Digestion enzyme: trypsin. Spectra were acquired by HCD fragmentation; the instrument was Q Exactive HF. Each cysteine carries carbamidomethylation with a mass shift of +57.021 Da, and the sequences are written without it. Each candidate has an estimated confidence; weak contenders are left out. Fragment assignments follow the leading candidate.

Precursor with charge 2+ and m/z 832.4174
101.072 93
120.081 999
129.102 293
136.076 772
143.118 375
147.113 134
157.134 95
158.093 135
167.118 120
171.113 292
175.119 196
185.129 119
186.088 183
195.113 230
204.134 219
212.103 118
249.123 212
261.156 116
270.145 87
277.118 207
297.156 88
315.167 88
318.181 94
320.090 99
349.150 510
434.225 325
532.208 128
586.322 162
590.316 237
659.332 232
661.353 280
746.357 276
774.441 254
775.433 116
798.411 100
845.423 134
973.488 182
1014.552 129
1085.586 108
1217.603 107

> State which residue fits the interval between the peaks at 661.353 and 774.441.
Between the peaks lies a gap of 113.088, matching leucine or isoleucine (L/I), for which the residue mass is 113.084.

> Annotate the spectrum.
147.113 (y1) | 204.134 (y2) | 434.225 (y4) | 590.316 (y6) | 661.353 (y7) | 774.441 (y8) | 1217.603 (y13) | 171.113 (b2) | 318.181 (b3) | 129.102 (y1-H2O) | 315.167 (y3-H2O) | 143.118 (a2) | 120.081 (imm. F)

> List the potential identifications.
{"AVFEGDDGVLAGVTEGK": 0.90}

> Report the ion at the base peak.
Assignment for m/z 120.081: imm. F, i.e. the immonium ion of phenylalanine.

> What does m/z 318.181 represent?
The annotation at m/z 318.181 is b3, which stands for the first 3 residues (AVF), charge 1+.

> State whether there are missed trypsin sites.
No.

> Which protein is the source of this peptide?
6-phosphogluconate dehydrogenase NADP-binding domain-containing protein (PTTT1_LOCUS2294, A0A8J9X0U6), residues 83 to 99.